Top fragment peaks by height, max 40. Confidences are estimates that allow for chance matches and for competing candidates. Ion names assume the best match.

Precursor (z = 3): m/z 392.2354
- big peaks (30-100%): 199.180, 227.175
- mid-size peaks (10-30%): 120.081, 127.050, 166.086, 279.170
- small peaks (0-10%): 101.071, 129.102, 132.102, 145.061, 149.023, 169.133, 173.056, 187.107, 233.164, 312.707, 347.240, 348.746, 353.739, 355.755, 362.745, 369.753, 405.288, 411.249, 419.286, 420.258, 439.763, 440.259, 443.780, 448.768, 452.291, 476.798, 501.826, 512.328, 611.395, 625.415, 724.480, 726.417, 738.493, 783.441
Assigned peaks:
y1: 166.09
y2: 279.17
y7^2: 452.29
y8^2: 501.83
b2: 173.06
b7: 783.44
b8^2: 448.77
y7-NH3^2: 443.78
b8-H2O^2: 439.76
b8-NH3^2: 440.26
a2: 145.06
int(QRVK): 512.33
Q immonium: 101.07
F immonium: 120.08
Peptide candidates: {"GDVQRVKILF": "confident, 99%"}
PTMs: none | Formula: C54H91N15O14 | Precursor error: -2.2 ppm | Matched intensity: 33% | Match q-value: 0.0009 | Source protein: Polypyrimidine tract-binding protein 1 (PTBP1, P26599) | Residues whose order the peaks leave open: G1-D2, Q4-K7

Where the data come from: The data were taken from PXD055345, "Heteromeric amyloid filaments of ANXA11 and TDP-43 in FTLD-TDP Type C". Sample from Homo sapiens. Conditions of this sample: material: prefrontal cortex, sarkosyl-insoluble filament extract; clinical group: FTLD-TDP type C; extract: sarkosyl-insoluble, chymotrypsin digest; fraction: 1. enzyme=chymotrypsin. Acquired on Q Exactive Plus with HCD.